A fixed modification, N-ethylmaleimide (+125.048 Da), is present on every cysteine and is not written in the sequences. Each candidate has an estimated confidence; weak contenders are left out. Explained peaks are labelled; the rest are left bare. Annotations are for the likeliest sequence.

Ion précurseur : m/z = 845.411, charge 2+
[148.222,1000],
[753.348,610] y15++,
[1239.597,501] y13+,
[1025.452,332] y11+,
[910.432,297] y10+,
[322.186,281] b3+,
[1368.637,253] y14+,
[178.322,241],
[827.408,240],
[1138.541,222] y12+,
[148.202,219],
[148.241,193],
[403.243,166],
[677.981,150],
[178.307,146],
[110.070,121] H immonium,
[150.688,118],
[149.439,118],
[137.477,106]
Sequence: AIHETLDTYGAGAGGTR
Confidence in the match: 90%
PTMs: none
Calculated mass: 1688.8118 Da
Observed mass: 1688.807 Da

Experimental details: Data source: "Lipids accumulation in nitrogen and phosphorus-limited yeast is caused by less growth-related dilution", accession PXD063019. Organisms in this study: Yarrowia lipolytica and Rhodotorula toruloides. Recorded for this sample: strain: IFO0880; material: cells; method: label-free data-dependent acquisition, Orbitrap Fusion Lumos. Enzyme used for proteolysis: trypsin. Fragmentation was carried out by HCD.